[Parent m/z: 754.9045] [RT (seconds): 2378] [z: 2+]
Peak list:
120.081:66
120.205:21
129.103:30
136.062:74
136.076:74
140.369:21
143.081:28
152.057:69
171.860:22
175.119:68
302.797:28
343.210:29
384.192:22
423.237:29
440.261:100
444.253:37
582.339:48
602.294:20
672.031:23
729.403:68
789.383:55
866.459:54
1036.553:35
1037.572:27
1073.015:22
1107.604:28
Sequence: AATSAAGIHFAAPPAR [very high]
Elemental formula: C67H105N21O19; Calculated monoisotopic mass: 1507.7896 Da; Precursor mass error: +3.2 ppm; Explained intensity: 52%; Observed mass: 1507.794 Da
Ion assignments: 175.119: y1 +R; 343.210: y3 +PA; 440.261: y4 +P; 582.339: y6 +AA; 729.403: y7 +F; 866.459: y8 +H; 1036.553: y10 +GI; 1107.604: y11 +A; 143.081: b2 +AA; 423.237: y4-NH3; 384.192: b5-H2O; 120.081: immonium F

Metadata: Proteins were cut into peptides with trypsin. The spectra were recorded on Q Exactive HF.